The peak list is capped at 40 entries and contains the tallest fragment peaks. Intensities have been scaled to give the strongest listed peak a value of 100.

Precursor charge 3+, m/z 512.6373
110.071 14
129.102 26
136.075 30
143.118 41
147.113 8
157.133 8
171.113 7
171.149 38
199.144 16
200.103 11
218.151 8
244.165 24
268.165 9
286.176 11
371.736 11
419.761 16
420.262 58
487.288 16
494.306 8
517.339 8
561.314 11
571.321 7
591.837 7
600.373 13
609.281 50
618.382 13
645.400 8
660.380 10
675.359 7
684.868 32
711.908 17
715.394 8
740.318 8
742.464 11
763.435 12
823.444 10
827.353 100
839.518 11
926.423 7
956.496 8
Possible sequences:
- IPLAHAAVYLATAPK: 0.99
Modified residues: none | Molecular formula: C73H118N18O18 | Monoisotopic mass: 1534.8871 Da | Mass error: +1.9 ppm | Matched intensity: 23% | Species: Akkermansia muciniphila
Matched peaks: 110.07 -> imm. H | 129.10 -> y1-18 | 136.08 -> imm. Y | 147.11 -> y1 | 244.17 -> y2 | 487.29 -> y5 | 571.32 -> y11^2 | 600.37 -> y6 | 711.91 -> y14^2 | 763.44 -> y7
Likely interfering peptide: VVSMPSFCR (2+), giving 199.14 -> b2 | 286.18 -> b3 | 609.28 -> y5 | 740.32 -> y6 | 827.35 -> y7 | 926.42 -> y8

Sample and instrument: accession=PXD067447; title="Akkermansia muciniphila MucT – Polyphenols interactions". Sample origin: Akkermansia muciniphila ATCC BAA-835. Digest: trypsin. Spectra were acquired by HCD fragmentation; the instrument was Orbitrap Exploris 480.